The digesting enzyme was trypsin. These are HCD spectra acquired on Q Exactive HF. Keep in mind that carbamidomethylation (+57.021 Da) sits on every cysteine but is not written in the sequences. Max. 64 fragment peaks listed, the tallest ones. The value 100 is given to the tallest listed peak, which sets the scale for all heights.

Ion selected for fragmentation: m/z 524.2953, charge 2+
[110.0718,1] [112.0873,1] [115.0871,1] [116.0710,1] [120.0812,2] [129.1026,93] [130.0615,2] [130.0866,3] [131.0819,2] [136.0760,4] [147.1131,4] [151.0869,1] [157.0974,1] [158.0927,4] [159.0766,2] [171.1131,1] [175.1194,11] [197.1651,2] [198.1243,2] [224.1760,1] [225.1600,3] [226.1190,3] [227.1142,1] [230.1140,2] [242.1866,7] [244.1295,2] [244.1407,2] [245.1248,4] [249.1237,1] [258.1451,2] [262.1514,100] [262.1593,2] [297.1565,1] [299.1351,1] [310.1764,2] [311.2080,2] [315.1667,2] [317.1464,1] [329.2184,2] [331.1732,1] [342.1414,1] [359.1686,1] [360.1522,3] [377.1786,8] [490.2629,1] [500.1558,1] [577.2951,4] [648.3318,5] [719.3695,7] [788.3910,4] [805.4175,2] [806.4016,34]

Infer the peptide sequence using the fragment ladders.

The neutral mass of the precursor (m/z 524.2953, 2+) is 1046.576 Da.

y ions read from the C-terminal end; the starting point is water plus a proton (19.018):
y1 175.1194: +156.1016 = R
y2 262.1514: +87.0320 = S
y3 377.1786: +115.0272 = perhaps D
y4 490.2629: +113.0843 = L/I
y5 577.2951: +87.0322 = S
y6 648.3318: +71.0367 = A
y7 719.3695: +71.0377 = A
y8 806.4016: +87.0321 = S
End of the y ladder to MH+: 241.18 = a gap that may be K + L/I (this step gives no order)

The b ladder begins at 1.007 (a proton) and is read from the N-terminus:
b2 242.1866: +241.1793 = a gap that may be K + L/I (this step gives no order)
b3 329.2184: +87.0318 = S

The steps fix [241.1793]SAASL[115.0272]SR, where a mass stands for residues that they leave open. Each L may be isoleucine.

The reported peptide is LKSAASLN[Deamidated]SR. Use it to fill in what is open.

LK weighs 241.179, for the gap of 241.1793.
N[Deamidated] weighs 115.027, for the gap of 115.0272.
Calculated mass 1046.572 Da; observed 1046.576 Da.

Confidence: firm, 99%
Fragment annotation:
mz,ion
262.15,y2+
806.40,y8+
175.12,y1+
377.18,y3+
242.19,b2+
719.37,y7+
648.33,y6+
158.09,y1-NH3+
245.12,y2-NH3+
577.30,y5+
788.39,y8-H2O+
360.15,y3-NH3+
225.16,b2-NH3+
244.14,y2-H2O+
159.08,int SA
329.22,b3+
311.21,b3-H2O+
230.11,int SAA
131.08,int SA-CO
359.17,y3-H2O+
490.26,y4+
224.18,b2-H2O+
317.15,int SAAS
112.09,immonium R-NH3